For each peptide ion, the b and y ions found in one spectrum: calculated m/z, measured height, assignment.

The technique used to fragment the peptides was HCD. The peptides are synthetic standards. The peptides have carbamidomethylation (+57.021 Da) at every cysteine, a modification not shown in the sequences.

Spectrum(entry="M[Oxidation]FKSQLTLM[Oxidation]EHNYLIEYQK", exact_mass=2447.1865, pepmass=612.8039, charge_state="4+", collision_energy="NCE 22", mz=[849.414,798.890,742.348,680.361,604.306,604.309,567.277,828.381,638.297,884.923,426.718,376.194,905.956,566.612,767.724,751.381,718.701,590.285,438.235,793.445,552.590,319.652,746.850,340.684,532.929,852.428,668.830,147.113,941.466,956.509,1005.987,498.236,556.778,295.111,483.260,1070.552,627.979,397.226,670.994], I=[100.00,82.37,45.41,42.24,39.50,39.50,38.35,37.70,27.49,23.88,20.91,20.40,16.33,15.89,13.92,13.54,12.95,11.27,11.22,9.16,9.04,8.58,8.01,7.95,7.72,6.70,6.57,5.18,4.30,4.26,4.07,3.82,2.53,2.25,2.19,2.17,2.05,1.96,1.95], annotation=["y(13) 2+","y(12) 2+","y(11) 2+","y(5)","y(14) 3+","y(9) 2+","y(4)","b(13) 2+","b(5)","b(14) 2+","b(7) 2+","b(6) 2+","y(14) 2+","y(13) 3+","y(18) 3+","b(6)","y(17) 3+","b(14) 3+","y(3)","y(6)","b(13) 3+","b(5) 2+","b(12) 2+","y(5) 2+","y(12) 3+","b(7)","y(10) 2+","y(1)","b(15) 2+","y(7)","b(16) 2+","b(12) 3+","b(9) 2+","b(2)","b(8) 2+","y(8)","b(15) 3+","y(6) 2+","b(16) 3+"])

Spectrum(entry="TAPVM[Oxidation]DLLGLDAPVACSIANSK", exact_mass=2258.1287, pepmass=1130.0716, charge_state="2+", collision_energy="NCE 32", mz=[1402.699,1046.530,1232.594,1117.567,850.409,1515.784,419.225,779.372,1345.678,619.341,348.188,234.145,1628.868,744.360,147.113,532.309,1142.576,270.145], I=[100.00,95.26,60.64,56.40,43.31,41.87,33.28,32.54,28.34,17.57,16.21,16.20,13.09,12.28,10.93,10.27,9.39,8.48], annotation=["y(14)","y(10)","y(12)","y(11)","y(8)","y(15)","y(4)","y(7)","y(13)","y(6)","y(3)","y(2)","y(16)","b(7)","y(1)","y(5)","b(11)","b(3)"])

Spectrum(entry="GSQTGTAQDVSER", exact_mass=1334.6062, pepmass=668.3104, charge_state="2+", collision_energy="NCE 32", mz=[962.454,1063.501,804.385,733.348,905.432,605.289,391.194,490.262,374.167,175.119,273.119,532.236,431.188,145.061], I=[100.00,61.82,49.76,40.84,32.47,32.13,28.88,24.80,12.90,10.53,6.97,6.68,4.21,3.77], annotation=["y(9)","y(10)","y(7)","y(6)","y(8)","y(5)","y(3)","y(4)","b(4)","y(1)","b(3)","b(6)","b(5)","b(2)"])

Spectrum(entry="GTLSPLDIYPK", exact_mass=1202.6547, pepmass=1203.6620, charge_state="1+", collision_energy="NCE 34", mz=[244.166,407.229,845.477,684.356,520.313,359.193,797.440,635.340,147.113,932.509,960.504,569.329,272.160,456.245,1045.593,159.076], I=[100.00,76.71,43.95,37.35,34.89,30.35,26.44,20.09,16.26,15.94,13.53,11.51,6.71,5.58,3.06,2.36], annotation=["y(2)","y(3)","y(7)","b(7)","y(4)","b(4)","b(8)","y(5)","y(1)","y(8)","b(9)","b(6)","b(3)","b(5)","y(9)","b(2)"])

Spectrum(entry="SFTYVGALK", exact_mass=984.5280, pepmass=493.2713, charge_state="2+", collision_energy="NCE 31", mz=[751.435,650.387,487.324,235.108,388.255,260.197,147.113,336.155,331.234,898.503,325.697,449.755,376.221], I=[100.00,38.70,37.04,32.20,31.27,13.29,11.69,7.46,6.20,2.23,1.44,0.93,0.85], annotation=["y(7)","y(6)","y(5)","b(2)","y(4)","y(2)","y(1)","b(3)","y(3)","y(8)","y(6) 2+","y(8) 2+","y(7) 2+"])

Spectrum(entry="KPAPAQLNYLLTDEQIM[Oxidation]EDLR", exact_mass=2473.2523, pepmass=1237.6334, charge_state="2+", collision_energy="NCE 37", mz=[288.203,297.192,175.119,403.230,226.155,706.425,1173.586,1265.568,593.341,1049.493,1096.615,532.273,983.531,820.468,465.282,1209.699,1491.736,1768.842,1164.520,1425.774,679.308,1654.799,1554.816,394.245,792.392], I=[100.00,25.46,20.79,9.83,9.44,9.05,6.86,6.80,6.57,6.34,5.92,5.25,5.24,4.87,3.66,3.44,3.18,3.03,2.84,2.79,2.66,2.56,1.57,1.53,1.49], annotation=["y(2)","b(3)","y(1)","y(3)","b(2)","b(7)","y(20) 2+","y(10)","b(6)","y(8)","b(10)","y(4)","b(9)","b(8)","b(5)","b(11)","y(12)","y(14)","y(9)","b(13)","y(5)","y(13)","b(14)","b(4)","y(6)"])

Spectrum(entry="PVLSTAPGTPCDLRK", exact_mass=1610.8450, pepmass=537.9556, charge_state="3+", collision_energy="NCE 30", mz=[394.708,522.269,788.408,197.128,708.369,1043.530,651.827,569.329,557.787,691.356,416.298,310.213,147.113,946.477,757.903,445.232,531.325,608.311,723.404,397.245,498.292,889.456,824.451,303.214,473.742,1114.567], I=[100.00,81.54,81.30,71.48,45.70,36.94,25.54,20.40,19.60,18.42,18.26,16.35,11.68,10.62,9.70,8.99,8.59,8.15,8.01,5.82,4.32,3.66,2.88,2.77,2.33,1.92], annotation=["y(6) 2+","y(9) 2+","y(6)","b(2)","y(13) 2+","y(9)","y(12) 2+","b(6)","y(10) 2+","y(5)","y(3)","b(3)","y(1)","y(8)","y(14) 2+","y(7) 2+","y(4)","y(11) 2+","b(8)","b(4)","b(5)","y(7)","b(9)","y(2)","y(8) 2+","y(10)"])